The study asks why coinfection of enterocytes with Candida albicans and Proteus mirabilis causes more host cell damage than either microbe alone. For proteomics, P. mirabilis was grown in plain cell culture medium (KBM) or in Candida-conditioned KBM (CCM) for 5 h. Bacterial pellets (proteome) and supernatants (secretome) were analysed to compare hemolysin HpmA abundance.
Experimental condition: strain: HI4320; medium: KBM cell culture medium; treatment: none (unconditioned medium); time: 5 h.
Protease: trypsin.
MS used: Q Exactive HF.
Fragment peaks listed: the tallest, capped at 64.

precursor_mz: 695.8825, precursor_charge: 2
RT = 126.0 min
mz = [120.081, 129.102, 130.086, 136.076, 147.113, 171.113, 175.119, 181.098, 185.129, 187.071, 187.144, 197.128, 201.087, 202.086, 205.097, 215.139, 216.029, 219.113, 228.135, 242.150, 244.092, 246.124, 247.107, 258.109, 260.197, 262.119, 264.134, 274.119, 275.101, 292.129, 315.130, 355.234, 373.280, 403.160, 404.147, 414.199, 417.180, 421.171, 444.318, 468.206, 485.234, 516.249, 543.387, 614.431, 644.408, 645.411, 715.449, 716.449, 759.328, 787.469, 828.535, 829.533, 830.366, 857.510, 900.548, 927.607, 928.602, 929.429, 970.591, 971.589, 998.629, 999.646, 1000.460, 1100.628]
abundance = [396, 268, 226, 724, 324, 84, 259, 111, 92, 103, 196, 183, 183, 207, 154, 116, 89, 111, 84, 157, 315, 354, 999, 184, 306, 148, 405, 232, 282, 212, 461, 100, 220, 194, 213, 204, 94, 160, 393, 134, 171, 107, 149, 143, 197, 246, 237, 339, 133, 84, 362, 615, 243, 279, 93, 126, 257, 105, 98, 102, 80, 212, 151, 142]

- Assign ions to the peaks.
  y1 +K: 147.113
y2 +L: 260.197
y3 +L: 373.280
y4 +A: 444.318
y5 +V: 543.387
y8 +NEA: 857.510
y9 +I: 970.591
b2 +QY: 292.129
b3 +E: 421.171
y1-H2O: 129.102
y1-NH3: 130.086
b2-H2O: 274.119
b2-NH3: 275.101
b3-H2O: 403.160
b3-NH3: 404.147
b4-H2O: 516.249
b6-H2O: 759.328
b7-H2O: 830.366
b8-H2O: 929.429
a2: 264.134
internal AVA: 242.150
internal NEA: 315.130
internal AVAL: 355.234
internal NEAV: 414.199
immonium Y: 136.076
y9 isotope: 971.589

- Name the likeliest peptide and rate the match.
  * QYEINEAVALLK (almost certain, 99%)
Probably mixed in: FGGEAVLAGSIIVR, charge 2, m/z 694.90; its peaks: y1 175.119, b2 205.097, b3 262.119, y6 644.408, y7 715.449, y8 828.535, y10 998.629